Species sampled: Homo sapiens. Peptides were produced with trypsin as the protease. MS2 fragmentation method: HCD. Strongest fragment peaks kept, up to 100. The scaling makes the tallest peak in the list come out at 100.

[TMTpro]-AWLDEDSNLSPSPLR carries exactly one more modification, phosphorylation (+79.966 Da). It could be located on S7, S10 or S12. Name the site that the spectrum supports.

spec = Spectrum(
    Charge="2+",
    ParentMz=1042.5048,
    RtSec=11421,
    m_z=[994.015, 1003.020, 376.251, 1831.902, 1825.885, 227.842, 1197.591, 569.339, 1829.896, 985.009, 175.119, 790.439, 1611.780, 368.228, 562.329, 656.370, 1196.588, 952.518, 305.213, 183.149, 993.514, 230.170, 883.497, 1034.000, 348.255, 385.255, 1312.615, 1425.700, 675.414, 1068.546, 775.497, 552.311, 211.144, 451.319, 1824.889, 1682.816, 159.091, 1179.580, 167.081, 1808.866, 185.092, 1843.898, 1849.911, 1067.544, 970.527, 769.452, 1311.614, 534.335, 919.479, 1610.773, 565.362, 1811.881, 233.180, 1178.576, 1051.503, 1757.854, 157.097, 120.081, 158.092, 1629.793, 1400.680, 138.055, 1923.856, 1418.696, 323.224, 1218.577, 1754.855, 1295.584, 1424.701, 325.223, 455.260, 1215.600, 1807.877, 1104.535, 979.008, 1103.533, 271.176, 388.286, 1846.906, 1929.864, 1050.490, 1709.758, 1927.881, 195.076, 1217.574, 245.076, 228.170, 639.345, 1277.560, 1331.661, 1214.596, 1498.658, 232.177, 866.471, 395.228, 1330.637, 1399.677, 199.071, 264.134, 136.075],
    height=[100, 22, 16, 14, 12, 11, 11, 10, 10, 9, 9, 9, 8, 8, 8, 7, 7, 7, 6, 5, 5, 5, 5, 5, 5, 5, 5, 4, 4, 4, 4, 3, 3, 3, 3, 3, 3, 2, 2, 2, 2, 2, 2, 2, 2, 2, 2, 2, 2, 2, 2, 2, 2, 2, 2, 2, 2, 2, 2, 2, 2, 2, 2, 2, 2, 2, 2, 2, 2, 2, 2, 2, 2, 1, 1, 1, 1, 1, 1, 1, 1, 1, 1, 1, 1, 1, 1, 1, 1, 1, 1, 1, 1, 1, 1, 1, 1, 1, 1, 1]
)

The assignment to S7 agrees with y_6 at 656.370, y_7 at 769.452 and y_8 at 883.497, while the assignment to S10 does not. For y_5 at 569.339, y_6 at 656.370 and y_8 at 883.497, S7 gives a match and placement on S12 gives none. The residue carrying it is S7: [TMTpro]-AWLDEDS[Phospho]NLSPSPLR.

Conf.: 0.99
Fragment matches: 376.251 -> b_1, 1197.591 -> y_11-H3PO4 M+1, 569.339 -> y_5, 175.119 -> y_1, 790.439 -> b_4, 368.228 -> y_3-NH3, 562.329 -> b_2, 656.370 -> y_6, 1196.588 -> y_11-H3PO4, 952.518 -> y_9-H3PO4, 305.213 -> whole tag, 993.514 -> p-H3PO4++, 883.497 -> y_8, 348.255 -> a_1, 385.255 -> y_3, 675.414 -> b_3, 552.311 -> y_5-NH3, 159.091 -> immonium W, 1067.544 -> y_10-H3PO4, 769.452 -> y_7, 1311.614 -> y_12-H3PO4, 534.335 -> a_2, 919.479 -> b_5, 1610.773 -> y_14-H3PO4, 158.092 -> y_1-NH3, 1218.577 -> b_8-H3PO4 M+1, 1424.701 -> y_13-H3PO4, 455.260 -> y_4-NH3, 1104.535 -> b_7-H3PO4 M+1, 1103.533 -> b_7-H3PO4, 271.176 -> y_2-NH3, 1050.490 -> y_9, 1217.574 -> b_8-H3PO4, 639.345 -> y_6-NH3, 866.471 -> y_8-NH3, 395.228 -> PSPL internal